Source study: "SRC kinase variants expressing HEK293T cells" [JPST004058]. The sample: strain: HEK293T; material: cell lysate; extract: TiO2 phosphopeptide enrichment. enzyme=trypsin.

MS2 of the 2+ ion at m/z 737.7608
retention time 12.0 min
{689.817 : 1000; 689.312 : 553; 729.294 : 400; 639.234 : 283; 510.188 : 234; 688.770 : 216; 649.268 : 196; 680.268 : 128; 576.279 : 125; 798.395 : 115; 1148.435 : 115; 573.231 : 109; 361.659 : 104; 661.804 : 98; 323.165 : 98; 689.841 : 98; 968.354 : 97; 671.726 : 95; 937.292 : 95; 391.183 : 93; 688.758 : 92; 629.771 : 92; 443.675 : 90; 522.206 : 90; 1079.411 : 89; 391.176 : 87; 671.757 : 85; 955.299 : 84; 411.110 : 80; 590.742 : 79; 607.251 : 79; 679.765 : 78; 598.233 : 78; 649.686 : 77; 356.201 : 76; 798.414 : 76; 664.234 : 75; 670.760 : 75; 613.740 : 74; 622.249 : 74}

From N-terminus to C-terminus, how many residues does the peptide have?
Length: 12 residues.

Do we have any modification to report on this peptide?
Yes, it carries phosphorylation on S3.

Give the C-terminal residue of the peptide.
Aspartate, symbol D.

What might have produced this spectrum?
1) EVS[Phospho]DDEAEEKED (confident)

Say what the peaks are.
y3+: 391.18
b11-H3PO4++: 622.25
y5+: 649.27
y11-H2O++: 664.23
precursor-H3PO4++: 688.77
b8-H2O+: 937.29
b8+: 955.30
y9+: 1079.41
y10-H3PO4+: 1148.44

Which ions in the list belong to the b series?
b8.

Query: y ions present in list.
y3, y5 and y9.

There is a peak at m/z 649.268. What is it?
m/z 649.268 is assigned as y5+, that is, the last 5 residues (EEKED), charge 1+.